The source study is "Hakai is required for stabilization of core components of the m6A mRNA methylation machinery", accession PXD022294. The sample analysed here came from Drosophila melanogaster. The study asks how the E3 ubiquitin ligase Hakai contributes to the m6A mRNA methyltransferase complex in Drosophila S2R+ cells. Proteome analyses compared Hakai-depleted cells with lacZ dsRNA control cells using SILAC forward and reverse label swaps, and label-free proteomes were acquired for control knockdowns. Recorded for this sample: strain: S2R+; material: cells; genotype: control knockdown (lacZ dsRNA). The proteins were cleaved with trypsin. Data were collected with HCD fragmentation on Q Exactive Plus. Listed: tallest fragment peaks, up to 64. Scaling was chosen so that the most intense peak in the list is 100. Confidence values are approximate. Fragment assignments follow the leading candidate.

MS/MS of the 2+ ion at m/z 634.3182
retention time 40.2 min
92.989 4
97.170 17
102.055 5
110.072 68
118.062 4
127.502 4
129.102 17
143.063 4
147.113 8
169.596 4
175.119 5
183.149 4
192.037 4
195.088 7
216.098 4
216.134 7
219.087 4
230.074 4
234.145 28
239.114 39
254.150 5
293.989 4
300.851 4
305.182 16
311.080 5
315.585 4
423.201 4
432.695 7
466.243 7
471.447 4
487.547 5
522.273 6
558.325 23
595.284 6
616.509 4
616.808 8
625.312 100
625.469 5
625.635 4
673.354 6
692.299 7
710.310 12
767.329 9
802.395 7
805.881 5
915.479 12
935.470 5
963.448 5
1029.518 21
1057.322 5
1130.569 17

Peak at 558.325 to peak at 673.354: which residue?
The difference is 115.029, which corresponds to aspartate (D), residue mass 115.027.

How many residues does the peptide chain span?
Residues: 12.

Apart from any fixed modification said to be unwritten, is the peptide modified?
Nope.

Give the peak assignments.
625.312 -> precursor-H2O^2+ | 110.072 -> immonium H | 239.114 -> b2 | 234.145 -> y2 | 558.325 -> y6 | 1029.518 -> y10 | 129.102 -> y1-H2O | 1130.569 -> y11 | 305.182 -> y3 | 915.479 -> y9 | 710.310 -> b6 | 767.329 -> b7 | 147.113 -> y1 | 802.395 -> y8 | 466.243 -> b4 | 216.134 -> y2-H2O | 692.299 -> b6-H2O | 432.695 -> b8^2+ | 673.354 -> y7 | 595.284 -> b5 | 254.150 -> int(GPV) | 102.055 -> immonium E | 963.448 -> b9 | 216.098 -> int(TN)

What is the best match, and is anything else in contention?
1. HTNLEDGPVASK (99%)

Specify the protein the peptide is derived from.
RNA cytidine acetyltransferase (l(1)G0020, Q9W3C1), residues 628 to 639.